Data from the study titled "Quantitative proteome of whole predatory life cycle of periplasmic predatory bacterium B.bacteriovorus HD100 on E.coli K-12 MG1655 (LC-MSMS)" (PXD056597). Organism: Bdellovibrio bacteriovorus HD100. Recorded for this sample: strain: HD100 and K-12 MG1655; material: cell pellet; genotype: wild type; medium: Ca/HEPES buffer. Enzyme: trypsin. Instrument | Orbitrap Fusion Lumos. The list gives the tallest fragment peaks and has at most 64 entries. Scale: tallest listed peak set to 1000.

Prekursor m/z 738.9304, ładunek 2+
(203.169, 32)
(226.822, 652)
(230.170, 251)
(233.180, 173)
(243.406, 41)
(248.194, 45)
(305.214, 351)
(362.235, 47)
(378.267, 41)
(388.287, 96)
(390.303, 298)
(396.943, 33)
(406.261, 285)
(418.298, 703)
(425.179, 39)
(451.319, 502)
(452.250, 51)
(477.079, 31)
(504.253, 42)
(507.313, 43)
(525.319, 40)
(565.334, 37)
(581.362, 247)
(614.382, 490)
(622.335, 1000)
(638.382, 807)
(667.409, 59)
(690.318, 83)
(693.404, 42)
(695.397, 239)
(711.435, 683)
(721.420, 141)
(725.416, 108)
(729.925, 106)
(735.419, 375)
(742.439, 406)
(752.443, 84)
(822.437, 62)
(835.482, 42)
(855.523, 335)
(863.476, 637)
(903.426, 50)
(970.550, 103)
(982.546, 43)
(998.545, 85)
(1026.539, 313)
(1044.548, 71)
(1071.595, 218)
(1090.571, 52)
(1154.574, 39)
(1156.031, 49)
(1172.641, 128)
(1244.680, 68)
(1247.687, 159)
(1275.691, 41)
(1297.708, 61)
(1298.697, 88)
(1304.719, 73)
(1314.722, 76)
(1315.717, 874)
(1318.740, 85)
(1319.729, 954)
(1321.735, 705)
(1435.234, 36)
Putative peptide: [TMTpro]-TTDIQYK[TMTpro] - 99%
Intensity explained: 38%
Bonds covered: 6 of 6
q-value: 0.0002
Precursor neutral mass: 1475.846 Da
Residues the ladder does not order: none
Explained peaks: 305.214 cleaved tag, 378.267 a(1), 406.261 b(1), 451.319 y(1), 507.313 b(2), 614.382 y(2), 622.335 b(3), 725.416 y(3)-NH3, 729.925 parent-H2O^2, 735.419 b(4), 742.439 y(3), 835.482 a(5), 855.523 y(4), 863.476 b(5), 970.550 y(5), 998.545 a(6), 1026.539 b(6), 1071.595 y(6)